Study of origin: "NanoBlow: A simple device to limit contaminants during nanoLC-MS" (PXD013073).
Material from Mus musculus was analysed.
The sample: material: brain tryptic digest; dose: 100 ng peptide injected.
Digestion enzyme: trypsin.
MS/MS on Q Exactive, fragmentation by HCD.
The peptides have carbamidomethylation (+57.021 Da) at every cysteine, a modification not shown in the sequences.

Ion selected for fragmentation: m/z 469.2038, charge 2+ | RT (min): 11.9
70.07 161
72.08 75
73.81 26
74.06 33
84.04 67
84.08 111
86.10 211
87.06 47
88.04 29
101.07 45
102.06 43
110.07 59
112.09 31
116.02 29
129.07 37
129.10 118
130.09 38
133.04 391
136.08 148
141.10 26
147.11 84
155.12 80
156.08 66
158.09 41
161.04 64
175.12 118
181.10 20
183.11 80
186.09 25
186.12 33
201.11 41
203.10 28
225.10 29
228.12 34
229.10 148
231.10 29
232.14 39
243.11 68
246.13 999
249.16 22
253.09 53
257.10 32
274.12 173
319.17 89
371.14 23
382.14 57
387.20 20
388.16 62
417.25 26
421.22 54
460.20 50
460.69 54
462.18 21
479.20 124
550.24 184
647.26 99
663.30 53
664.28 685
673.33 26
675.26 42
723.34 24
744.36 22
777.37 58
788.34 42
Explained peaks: y1 +R 175.12, y2 +G 232.14, y3 +S 319.17, y4 +C 479.20, y5 +A 550.24, y6 +N 664.28, y7 +L 777.37, b2 +CL 274.12, b3 +N 388.16, y1-NH3 158.09, y4-NH3 462.18, y4-H2O++ 231.10, y6-NH3 647.26, b3-NH3 371.14, a1 133.04, a2 246.13, prec-H2O++ 460.20, prec-NH3++ 460.69, internal-NA 186.09, Imm-L/I 86.10, Imm-N 87.06, Imm-R-NH3 112.09
First choice: CLNACSGR
Chance of being right: 99%
Modifications: only the fixed ones; Precursor mass error: +2.6 ppm; Bonds covered: 7 of 7; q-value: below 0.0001; Taxon: Mus musculus; Measured neutral mass: 936.393 Da; Order not shown by the fragments: none